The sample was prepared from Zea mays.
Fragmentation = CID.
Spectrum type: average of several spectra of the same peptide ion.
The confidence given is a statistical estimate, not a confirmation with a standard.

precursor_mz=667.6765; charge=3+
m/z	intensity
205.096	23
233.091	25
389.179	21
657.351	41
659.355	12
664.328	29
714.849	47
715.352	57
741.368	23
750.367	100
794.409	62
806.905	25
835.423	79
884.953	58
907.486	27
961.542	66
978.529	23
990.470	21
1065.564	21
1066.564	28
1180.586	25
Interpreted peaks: 657.351 y5; 794.409 y6 +H; 907.486 y7 +I; 978.529 y8 +A; 1065.564 y9 +S; 1180.586 y10 +D; 664.328 y11^2 +F; 714.849 y12^2 +T; 750.367 y13^2 +A; 806.905 y14^2 +I; 835.423 y15^2 +G; 884.953 y16^2 +V; 233.091 b2 +TM; 389.179 b4 +VG; 741.368 y13-H2O^2; 205.096 a2; 715.352 y12^2+i
Call: TMVGIATFDSAIHFYSLK
Match probability: 0.99
Mods: none | Molecular formula: C93H141N21O26S | Calculated monoisotopic mass: 2000.0077 Da | Stretches of unproven order: T1-M2, F14-K18